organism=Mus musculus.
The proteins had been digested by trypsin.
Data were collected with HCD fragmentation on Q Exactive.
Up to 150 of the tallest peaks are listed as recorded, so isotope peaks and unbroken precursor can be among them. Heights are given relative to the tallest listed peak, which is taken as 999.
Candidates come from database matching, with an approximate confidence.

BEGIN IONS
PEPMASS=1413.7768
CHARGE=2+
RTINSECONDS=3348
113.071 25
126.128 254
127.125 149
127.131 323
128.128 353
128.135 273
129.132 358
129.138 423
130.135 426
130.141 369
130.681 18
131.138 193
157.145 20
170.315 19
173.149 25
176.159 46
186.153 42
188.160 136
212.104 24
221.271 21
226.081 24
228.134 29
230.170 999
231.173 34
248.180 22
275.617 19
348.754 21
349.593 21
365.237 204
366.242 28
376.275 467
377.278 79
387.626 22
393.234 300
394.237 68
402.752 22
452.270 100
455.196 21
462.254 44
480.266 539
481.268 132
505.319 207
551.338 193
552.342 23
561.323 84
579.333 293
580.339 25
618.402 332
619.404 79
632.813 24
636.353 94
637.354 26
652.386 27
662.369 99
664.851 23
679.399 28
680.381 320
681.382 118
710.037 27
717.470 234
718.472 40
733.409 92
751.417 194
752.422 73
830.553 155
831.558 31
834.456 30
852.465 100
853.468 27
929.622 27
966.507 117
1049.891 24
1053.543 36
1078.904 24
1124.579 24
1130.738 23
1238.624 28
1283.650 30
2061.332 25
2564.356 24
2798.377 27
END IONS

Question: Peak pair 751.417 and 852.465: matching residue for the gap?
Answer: The gap comes to 101.048. The residue that fits is threonine (T), residue mass 101.048.

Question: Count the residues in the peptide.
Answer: Peptide length = 23 residues.

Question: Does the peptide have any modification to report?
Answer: Yes, record a TMT 6/10/11-plex tag on the N-terminus and a TMT 6/10/11-plex tag on K23.

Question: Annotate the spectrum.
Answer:
y1	376.275
y2	505.319
y3	618.402
y4	717.470
y5	830.553
y6	929.622
b1	393.234
b2	480.266
b3	579.333
b4	680.381
b5	751.417
b6	852.465
b7	966.507
b8	1053.543
b9	1124.579
b2-H2O	462.254
b3-H2O	561.323
b4-H2O	662.369
b5-H2O	733.409
b6-H2O	834.456
a1	365.237
a2	452.270
a3	551.338
a4	652.386
NL internal	228.134
whole tag	230.170
reporter	126.128
reporter	127.125
reporter	127.131
reporter	128.128
reporter	128.135
reporter	129.132
reporter	129.138
reporter	130.135
reporter	130.141
reporter	131.138
whole tag iso1	231.173
a1 iso1	366.242
y1 iso1	377.278
b1 iso1	394.237
b2 iso1	481.268
a3 iso1	552.342
b3 iso1	580.339
y3 iso1	619.404
b4 iso1	681.382
y4 iso1	718.472
b5 iso1	752.422
y5 iso1	831.558
b6 iso1	853.468

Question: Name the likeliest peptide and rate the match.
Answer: [+229.1629]-YSVTATNSAGTATENLSVIVLEK[+229.1629] - secure

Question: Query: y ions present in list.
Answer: y1, y2, y3, y4, y5 and y6.